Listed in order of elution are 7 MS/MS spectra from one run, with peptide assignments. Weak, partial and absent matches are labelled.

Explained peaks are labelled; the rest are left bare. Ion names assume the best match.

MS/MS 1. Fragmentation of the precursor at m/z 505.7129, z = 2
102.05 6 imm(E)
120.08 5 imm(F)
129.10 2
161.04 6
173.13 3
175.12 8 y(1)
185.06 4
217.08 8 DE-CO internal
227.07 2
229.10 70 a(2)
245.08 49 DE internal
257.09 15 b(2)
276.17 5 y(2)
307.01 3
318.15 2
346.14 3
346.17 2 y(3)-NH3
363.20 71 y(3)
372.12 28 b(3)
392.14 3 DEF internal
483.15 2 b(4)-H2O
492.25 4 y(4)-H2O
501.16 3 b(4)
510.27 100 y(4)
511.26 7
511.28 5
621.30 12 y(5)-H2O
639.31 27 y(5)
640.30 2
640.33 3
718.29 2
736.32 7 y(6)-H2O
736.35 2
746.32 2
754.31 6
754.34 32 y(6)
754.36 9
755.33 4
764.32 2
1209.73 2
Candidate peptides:
1. C(+39.99)IDEFSTR (prob. 75%)
2. something else (prob. 25%)

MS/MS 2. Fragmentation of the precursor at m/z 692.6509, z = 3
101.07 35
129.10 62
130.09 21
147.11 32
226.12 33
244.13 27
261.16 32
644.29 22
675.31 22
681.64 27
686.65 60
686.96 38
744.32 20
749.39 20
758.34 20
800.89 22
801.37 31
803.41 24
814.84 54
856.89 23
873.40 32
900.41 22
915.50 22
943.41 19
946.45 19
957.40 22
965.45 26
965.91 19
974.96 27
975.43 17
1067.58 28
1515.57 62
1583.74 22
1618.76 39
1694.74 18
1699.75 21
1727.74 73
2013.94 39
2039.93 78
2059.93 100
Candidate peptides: no peptide assigned

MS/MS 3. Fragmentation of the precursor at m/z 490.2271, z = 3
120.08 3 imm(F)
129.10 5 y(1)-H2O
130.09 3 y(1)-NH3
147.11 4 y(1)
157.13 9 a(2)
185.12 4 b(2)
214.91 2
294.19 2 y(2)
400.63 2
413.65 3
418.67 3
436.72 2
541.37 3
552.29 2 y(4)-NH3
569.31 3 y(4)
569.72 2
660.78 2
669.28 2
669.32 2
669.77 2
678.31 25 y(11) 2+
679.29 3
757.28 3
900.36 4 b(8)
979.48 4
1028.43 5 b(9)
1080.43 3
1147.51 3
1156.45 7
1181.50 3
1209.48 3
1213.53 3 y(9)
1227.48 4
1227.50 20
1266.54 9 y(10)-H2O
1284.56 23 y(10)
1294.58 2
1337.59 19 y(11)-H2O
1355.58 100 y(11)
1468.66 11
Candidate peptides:
1. IAAYLQSDQFFK with a calcium ion in place of two protons (+37.947 Da); the site is not settled (prob. 90%)
Protein match: Glutathione S-transferase (CK820_G0043735, A0A6D2X6L8)

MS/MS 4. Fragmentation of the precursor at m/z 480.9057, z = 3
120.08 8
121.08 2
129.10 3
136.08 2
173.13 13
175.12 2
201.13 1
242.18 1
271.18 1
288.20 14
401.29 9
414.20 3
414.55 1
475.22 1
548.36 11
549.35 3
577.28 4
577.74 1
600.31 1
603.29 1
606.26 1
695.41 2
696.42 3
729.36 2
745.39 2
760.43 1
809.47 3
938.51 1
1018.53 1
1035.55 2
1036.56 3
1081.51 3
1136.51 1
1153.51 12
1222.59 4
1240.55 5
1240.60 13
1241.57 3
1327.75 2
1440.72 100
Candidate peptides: not identified

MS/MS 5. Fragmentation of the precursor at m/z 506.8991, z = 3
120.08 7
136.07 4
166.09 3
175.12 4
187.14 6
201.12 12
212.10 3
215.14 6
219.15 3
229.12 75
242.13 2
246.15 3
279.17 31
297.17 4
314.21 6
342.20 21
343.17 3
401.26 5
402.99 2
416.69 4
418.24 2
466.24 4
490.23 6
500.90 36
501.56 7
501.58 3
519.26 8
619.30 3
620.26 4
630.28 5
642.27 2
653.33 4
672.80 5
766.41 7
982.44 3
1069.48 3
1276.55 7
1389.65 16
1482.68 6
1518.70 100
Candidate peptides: no reliable match

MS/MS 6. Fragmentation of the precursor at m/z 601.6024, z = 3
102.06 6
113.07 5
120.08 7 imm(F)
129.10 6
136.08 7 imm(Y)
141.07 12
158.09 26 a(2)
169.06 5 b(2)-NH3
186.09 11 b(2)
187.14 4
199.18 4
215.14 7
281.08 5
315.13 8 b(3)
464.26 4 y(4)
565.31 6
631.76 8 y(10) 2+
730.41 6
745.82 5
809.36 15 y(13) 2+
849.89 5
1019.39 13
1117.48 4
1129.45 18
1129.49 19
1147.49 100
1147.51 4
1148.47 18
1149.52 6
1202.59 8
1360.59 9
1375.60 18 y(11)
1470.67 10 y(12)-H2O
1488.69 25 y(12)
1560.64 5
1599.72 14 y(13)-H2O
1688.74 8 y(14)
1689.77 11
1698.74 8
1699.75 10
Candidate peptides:
1. NAELIDPSFQWYGPK + a potassium ion in place of a proton (+37.956 Da) (site open) (prob. 25%)
2. something else (prob. 75%)

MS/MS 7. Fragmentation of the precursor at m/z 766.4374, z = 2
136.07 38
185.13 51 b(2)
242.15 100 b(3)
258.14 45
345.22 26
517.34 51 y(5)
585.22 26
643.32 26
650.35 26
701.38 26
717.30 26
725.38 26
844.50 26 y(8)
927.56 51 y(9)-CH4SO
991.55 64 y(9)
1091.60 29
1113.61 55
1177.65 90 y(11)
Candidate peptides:
1. AIGLSVM(+15.99)DLVGSILK (prob. 90%)
Bond coverage: 6 of 14

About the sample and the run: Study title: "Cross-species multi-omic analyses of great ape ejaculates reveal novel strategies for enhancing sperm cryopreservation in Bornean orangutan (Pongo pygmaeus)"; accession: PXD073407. Organisms in this study: Pan troglodytes and Pongo pygmaeus. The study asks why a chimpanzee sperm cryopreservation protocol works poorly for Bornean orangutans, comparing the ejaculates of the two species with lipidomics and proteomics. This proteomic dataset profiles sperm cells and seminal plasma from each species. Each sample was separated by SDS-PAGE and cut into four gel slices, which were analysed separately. Sample conditions: material: sperm cells. Digestion of the proteins employed trypsin. The mass spectrometer was Orbitrap Fusion.